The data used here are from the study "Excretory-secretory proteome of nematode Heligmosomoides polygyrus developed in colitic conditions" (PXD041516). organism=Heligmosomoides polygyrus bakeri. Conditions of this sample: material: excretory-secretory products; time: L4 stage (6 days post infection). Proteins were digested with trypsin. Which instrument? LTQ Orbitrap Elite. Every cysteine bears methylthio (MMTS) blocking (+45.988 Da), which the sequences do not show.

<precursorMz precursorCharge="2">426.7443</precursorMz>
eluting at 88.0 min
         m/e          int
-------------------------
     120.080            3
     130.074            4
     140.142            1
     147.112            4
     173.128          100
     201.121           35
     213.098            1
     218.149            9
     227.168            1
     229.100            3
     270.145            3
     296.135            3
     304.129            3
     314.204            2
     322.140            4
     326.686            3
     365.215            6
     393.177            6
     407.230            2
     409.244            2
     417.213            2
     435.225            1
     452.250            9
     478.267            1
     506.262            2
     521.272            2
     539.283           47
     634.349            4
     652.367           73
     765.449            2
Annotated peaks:
| m/z | ion |
|---|---|
| 147.112 | y1 +K |
| 218.149 | y2 +A |
| 365.215 | y3 +F |
| 452.250 | y4 +S |
| 539.283 | y5 +S |
| 270.145 | y5++ |
| 652.367 | y6 +I |
| 326.686 | y6++ |
| 765.449 | y7 +L |
| 201.121 | b2 +SL |
| 314.204 | b3 +I |
| 435.225 | y4-NH3 |
| 521.272 | y5-H2O |
| 634.349 | y6-H2O |
| 173.128 | a2 |
| 304.129 | internal SSF-H2O |
| 322.140 | internal SSF |
| 393.177 | internal SSFA |
| 120.080 | imm F |
Plausible peptides:
- SLISSFAK - 99%
PTMs: none | Molecular formula: C39H65N9O12 | Calculated mass: 851.4753 Da | Precursor mass error: -1.4 ppm | Cleavages seen: 7 of 7 | Protein: Carboxylic ester hydrolase (ACE-1, F6LW93) | Protein's organism: Heligmosomoides polygyrus | Cleavage: one end was not made by the enzyme